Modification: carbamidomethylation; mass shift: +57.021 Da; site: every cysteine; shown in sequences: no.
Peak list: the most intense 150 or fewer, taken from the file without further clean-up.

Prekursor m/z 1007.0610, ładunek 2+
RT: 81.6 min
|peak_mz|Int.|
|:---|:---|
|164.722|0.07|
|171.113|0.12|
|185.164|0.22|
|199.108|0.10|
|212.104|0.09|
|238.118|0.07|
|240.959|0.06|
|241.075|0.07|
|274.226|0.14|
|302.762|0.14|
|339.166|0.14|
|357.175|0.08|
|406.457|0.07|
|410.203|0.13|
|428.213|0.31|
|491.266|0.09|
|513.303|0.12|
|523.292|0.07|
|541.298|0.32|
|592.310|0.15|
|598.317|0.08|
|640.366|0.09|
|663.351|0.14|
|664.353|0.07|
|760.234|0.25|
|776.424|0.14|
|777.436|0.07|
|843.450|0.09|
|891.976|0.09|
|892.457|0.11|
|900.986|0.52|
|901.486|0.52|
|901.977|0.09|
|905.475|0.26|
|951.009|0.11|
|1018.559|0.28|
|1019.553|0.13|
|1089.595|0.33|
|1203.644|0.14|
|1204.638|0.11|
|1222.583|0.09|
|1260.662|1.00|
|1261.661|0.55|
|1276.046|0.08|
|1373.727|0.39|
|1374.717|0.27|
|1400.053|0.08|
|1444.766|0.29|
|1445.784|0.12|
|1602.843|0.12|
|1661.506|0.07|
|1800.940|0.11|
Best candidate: IVPTGTALGNALELATCLAK
Confidence: 99%
Mods: only the fixed ones
Chemical formula: C88H153N23O28S
Theoretical neutral mass: 2012.0976 Da
Precursor mass error: +4.9 ppm
Share of listed intensity explained: 73%
Backbone bonds with an ion: 13 of 19
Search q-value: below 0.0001
From protein: LP03547p (Srlp, Q9VG69)
Residues whose order the peaks leave open: I1-V2, P3-T4, G5-T6, C17-K20
Labelled peaks: 171.113: int(LG), 185.164: a2, 199.108: int(PT), 357.175: int(PTGT), 428.213: int(NALE), 491.266: y4, 541.298: int(PTGTAL), 592.310: y5, 640.366: b7, 663.351: y6, 664.353: y6+i, 776.424: y7, 843.450: y17-H2O^2, 891.976: y18-H2O^2, 892.457: y18-NH3^2, 900.986: y18^2, 901.486: y18^2+i, 905.475: y8, 1018.559: y9, 1019.553: y9+i, 1089.595: y10, 1203.644: y11, 1204.638: y11+i, 1260.662: y12, 1261.661: y12+i, 1373.727: y13, 1444.766: y14, 1602.843: y16, 1800.940: y18

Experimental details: The sample under study is from Drosophila melanogaster. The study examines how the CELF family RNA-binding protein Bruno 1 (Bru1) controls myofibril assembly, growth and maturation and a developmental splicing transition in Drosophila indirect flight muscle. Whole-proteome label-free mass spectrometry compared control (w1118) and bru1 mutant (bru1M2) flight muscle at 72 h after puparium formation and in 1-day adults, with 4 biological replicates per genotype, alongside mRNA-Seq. The sample: material: flight muscle. Enzyme: trypsin. Fragmentation: HCD; instrument: Q Exactive HF.